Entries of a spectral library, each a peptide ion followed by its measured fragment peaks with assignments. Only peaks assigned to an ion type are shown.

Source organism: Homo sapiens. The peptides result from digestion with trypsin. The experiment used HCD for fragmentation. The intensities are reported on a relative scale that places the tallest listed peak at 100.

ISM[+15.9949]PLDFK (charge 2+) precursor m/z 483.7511
104.053 4 M immonium
120.081 13 F immonium
129.102 48 y1-H2O
130.087 11 y1-NH3
147.113 20 y1
173.129 19 a2
201.123 18 b2
235.075 17 int. SM[+15.9949]
276.172 5 y2-H2O
294.181 51 y2
326.171 24 int. PLD
330.148 5 b3-H2O
351.694 5 y6-CH4SO++
383.693 8 y6++
409.207 18 y3
427.209 3 y7++
451.752 6 p-CH4SO++
522.289 4 y4
601.339 5 y5-H2O
609.323 8 b6-CH4SO
619.345 100 y5
702.378 11 y6-CH4SO
766.379 18 y6
789.415 26 y7-CH4SO
835.402 5 y7-H2O
853.414 48 y7
Conf.: 99%